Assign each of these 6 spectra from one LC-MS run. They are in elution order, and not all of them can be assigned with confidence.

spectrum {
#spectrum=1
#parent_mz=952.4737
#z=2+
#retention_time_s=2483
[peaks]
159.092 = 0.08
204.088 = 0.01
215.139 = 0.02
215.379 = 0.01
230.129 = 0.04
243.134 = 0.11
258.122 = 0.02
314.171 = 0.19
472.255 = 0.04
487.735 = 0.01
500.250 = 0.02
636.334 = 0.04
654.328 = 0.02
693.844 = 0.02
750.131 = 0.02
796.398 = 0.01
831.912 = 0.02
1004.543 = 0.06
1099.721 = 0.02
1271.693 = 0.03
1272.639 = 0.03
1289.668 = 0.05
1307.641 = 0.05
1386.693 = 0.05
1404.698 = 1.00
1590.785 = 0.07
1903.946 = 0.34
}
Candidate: LEAWPSTDKTKREEVD
Est. probability: 90%
PTMs: none | Elemental formula: C82H130N22O30 | Measured neutral mass: 1902.933 Da
Identified fragments:
159.09	immonium W
215.14	a2
230.13	int AW-CO
243.13	b2
258.12	int AW
314.17	b3
472.26	a4
500.25	b4
654.33	y11++
693.84	y12-H2O++
1004.54	y8
1307.64	y11
1386.69	y12-H2O
1404.70	y12
1590.79	y13
1903.95	precursor

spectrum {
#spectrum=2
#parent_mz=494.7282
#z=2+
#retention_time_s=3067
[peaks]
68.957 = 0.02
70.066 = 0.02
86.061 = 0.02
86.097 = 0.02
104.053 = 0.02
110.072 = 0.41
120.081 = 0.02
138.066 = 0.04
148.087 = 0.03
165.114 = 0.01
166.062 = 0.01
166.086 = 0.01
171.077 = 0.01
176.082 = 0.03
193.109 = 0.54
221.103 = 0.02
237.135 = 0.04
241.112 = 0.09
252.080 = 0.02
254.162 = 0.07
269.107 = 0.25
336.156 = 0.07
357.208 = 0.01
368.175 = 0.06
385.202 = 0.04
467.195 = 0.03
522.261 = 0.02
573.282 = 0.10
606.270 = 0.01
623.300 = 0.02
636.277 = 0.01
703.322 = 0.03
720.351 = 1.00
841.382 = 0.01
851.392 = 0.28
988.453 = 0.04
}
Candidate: HMPRMP(ox)GF
Est. probability: 55%
Also possible: HMPRM(ox)PGF (45%)
These differ only in where the modification sits.
Measured neutral mass: 987.442 Da
Identified fragments, assuming the first:
70.07	immonium P
104.05	immonium M
110.07	immonium H
120.08	immonium F
166.09	y1
171.08	int P(ox)G
241.11	a2
254.16	int PR
269.11	b2
336.16	y3
385.20	int MPR
467.20	y4
522.26	b4
606.27	y5-NH3
623.30	y5
636.28	b5-NH3
703.32	y6-NH3
720.35	y6
851.39	y7
988.45	precursor

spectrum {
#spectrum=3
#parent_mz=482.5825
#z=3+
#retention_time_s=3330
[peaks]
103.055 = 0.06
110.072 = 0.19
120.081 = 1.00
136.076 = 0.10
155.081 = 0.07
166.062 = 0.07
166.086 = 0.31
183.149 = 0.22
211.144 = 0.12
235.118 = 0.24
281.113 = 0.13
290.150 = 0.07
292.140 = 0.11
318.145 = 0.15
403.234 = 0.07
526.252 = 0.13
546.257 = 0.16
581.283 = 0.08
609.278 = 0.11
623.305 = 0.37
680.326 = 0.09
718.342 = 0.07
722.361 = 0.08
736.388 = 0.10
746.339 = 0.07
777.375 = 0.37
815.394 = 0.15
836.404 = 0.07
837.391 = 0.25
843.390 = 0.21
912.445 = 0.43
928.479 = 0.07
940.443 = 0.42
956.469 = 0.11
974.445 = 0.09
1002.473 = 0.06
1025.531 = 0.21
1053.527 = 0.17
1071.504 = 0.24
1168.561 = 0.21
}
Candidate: LPPHPGHPGYINF
Est. probability: 90%
PTMs: none | Elemental formula: C70H96N18O16 | Measured neutral mass: 1444.726 Da
Identified fragments:
110.07	immonium H
120.08	immonium F
136.08	immonium Y
166.09	y1
183.15	a2
211.14	b2
292.14	int HPG
318.15	int PGY
526.25	int PHPGH
609.28	int PGHPGY
623.31	int PPHPGH
736.39	b7
1025.53	a10
1053.53	b10

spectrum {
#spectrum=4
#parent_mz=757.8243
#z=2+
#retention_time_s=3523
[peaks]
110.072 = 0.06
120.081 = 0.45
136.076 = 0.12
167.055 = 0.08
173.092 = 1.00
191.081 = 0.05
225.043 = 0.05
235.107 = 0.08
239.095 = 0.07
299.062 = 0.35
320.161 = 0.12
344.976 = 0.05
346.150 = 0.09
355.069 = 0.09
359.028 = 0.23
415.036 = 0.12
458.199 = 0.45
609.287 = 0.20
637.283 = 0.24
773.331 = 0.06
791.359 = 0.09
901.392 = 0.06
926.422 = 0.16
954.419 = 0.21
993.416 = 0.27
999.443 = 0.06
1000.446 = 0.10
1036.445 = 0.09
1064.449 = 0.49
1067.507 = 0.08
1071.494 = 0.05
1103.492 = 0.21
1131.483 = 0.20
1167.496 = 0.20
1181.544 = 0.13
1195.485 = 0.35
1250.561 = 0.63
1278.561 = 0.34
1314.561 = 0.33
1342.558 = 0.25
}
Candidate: GREDPM(ox)AYGAMFPG
Est. probability: 90%
PTMs: oxidation on M6 | Elemental formula: C65H95N17O21S2 | Measured neutral mass: 1513.634 Da
Identified fragments:
120.08	immonium F
136.08	immonium Y
173.09	y2
235.11	int AY
320.16	y3
458.20	b4
773.33	b7
993.42	b9
1000.45	b10-CH4SO
1064.45	b10
1131.48	b11-CH4SO
1167.50	a11
1195.49	b11
1278.56	b12-CH4SO
1314.56	a12
1342.56	b12

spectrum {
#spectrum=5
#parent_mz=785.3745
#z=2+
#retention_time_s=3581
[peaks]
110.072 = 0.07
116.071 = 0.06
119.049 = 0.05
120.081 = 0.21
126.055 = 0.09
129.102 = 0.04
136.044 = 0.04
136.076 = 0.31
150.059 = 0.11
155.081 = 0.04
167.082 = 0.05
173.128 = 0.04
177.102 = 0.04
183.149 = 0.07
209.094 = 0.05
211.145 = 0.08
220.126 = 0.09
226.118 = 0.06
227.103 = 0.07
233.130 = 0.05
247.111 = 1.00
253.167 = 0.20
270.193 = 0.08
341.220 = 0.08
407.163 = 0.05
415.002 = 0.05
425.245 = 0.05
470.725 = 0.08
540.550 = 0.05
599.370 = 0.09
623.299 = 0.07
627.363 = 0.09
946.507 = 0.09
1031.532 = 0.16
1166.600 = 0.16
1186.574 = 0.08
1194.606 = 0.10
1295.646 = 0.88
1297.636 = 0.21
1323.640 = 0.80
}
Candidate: IRPPYPSYGYEPM
Est. probability: 99%
PTMs: none | Elemental formula: C74H104N16O20S | Measured neutral mass: 1568.734 Da
Identified fragments:
136.08	immonium Y
150.06	y1
209.09	int EP-H2O
227.10	int EP
247.11	y2
253.17	b2-NH3
270.19	b2
599.37	a5
627.36	b5
1031.53	b9
1166.60	a10
1194.61	b10
1295.65	a11
1323.64	b11

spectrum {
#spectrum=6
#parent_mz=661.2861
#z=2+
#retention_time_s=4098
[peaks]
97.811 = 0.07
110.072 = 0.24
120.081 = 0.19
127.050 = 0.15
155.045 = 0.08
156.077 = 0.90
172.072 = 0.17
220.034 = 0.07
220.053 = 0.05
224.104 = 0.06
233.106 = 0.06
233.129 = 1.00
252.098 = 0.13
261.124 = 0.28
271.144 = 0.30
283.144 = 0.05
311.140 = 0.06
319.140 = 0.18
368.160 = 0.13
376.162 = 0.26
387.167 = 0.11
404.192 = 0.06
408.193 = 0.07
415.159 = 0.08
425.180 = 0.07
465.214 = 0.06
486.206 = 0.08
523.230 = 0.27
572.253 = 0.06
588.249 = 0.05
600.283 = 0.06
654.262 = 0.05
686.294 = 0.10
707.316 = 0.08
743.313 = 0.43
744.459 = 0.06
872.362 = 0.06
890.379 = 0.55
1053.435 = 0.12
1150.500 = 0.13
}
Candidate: GNPYFGYFGYH
Est. probability: 99%
PTMs: none | Elemental formula: C66H76N14O16 | Measured neutral mass: 1320.558 Da
Identified fragments:
110.07	immonium H
120.08	immonium F
155.05	b2-NH3
156.08	y1
172.07	b2
233.13	int PY-CO
252.10	b3-NH3
261.12	int PY
283.14	int YF-CO
311.14	int YF
319.14	y2
368.16	int YFG
376.16	y3
408.19	int PYF
415.16	b4-NH3
425.18	int GYFG
465.21	int PYFG
523.23	y4
686.29	y5
743.31	y6
890.38	y7
1150.50	y9

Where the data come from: The analysed material came from Homo sapiens. The sample: material: tooth enamel (archaeological remains). Sample preparation did not include digestion with a protease. Spectra were acquired on Q Exactive.